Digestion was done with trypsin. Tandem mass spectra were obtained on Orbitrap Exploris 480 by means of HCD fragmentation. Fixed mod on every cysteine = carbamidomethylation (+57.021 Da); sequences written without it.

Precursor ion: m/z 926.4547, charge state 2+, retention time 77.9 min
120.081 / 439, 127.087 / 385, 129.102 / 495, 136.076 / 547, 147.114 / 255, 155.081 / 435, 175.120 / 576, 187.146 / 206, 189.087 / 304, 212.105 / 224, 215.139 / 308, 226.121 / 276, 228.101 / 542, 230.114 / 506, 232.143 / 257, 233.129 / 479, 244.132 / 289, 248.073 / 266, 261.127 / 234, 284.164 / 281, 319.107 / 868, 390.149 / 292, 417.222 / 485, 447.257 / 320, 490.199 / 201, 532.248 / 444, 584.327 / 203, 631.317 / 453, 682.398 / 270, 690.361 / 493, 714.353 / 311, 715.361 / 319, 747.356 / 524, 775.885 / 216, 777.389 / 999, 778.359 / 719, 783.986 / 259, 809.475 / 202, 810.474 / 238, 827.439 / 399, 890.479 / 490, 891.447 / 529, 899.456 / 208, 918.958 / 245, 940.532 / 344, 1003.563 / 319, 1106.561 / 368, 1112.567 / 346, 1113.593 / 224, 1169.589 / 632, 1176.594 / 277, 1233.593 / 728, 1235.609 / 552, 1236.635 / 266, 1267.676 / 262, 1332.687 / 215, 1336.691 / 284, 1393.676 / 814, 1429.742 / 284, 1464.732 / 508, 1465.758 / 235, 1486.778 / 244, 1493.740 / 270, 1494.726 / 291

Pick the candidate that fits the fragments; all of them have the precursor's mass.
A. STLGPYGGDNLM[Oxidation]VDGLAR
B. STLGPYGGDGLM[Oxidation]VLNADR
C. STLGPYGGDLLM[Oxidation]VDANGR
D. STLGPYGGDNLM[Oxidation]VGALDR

Choice C, STLGPYGGDLLM[Oxidation]VDANGR. b and y ions matched: 6 for A, 4 for B, 10 for C and 6 for D.

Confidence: 99%
Peak assignments: 175.120 (y1), 232.143 (y2), 417.222 (y4), 532.248 (y5), 631.317 (y6), 778.359 (y7), 891.447 (y8), 1233.593 (y12), 747.356 (y14^2+), 189.087 (b2), 714.353 (y7-64), 827.439 (y8-64), 1112.567 (y11-64), 1169.589 (y12-64), 715.361 (y14-64^2+), 284.164 (b3-18), 136.076 (immonium Y)